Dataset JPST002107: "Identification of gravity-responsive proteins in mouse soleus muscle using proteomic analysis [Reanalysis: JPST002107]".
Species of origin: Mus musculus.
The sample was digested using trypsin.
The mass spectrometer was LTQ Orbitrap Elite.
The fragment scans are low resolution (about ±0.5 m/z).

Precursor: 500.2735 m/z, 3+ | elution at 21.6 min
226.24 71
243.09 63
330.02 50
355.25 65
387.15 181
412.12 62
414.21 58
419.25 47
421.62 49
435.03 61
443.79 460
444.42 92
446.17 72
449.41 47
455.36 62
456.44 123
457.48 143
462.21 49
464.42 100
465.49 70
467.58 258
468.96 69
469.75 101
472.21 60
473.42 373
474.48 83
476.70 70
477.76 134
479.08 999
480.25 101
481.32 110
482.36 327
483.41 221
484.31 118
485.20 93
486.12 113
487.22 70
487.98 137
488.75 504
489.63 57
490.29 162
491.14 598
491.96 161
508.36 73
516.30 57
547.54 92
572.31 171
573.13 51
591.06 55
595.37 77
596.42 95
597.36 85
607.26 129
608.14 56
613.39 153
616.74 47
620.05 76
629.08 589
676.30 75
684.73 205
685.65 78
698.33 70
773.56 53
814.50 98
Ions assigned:
* 419.25 = y3 +M(+15.99)PR
* 547.54 = y4 +K
* 676.30 = y5 +E
* 773.56 = y6 +P
* 387.15 = y6^2
* 443.79 = y7^2 +L
* 508.36 = y8^2 +E
* 572.31 = y9^2 +K
* 629.08 = y10^2 +L
* 243.09 = b2 +NQ
* 613.39 = b5 +LKE
* 595.37 = b5-H2O
Proposed peptides:
1. NQLKELPEKM(+15.99)PR, probability 99%
Error: +0.9 ppm
Matched intensity: 22%
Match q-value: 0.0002
Protein match: Decorin (Dcn, P28654)
Taxon: Mus musculus
Order taken from the database: N1-Q2, M10-R12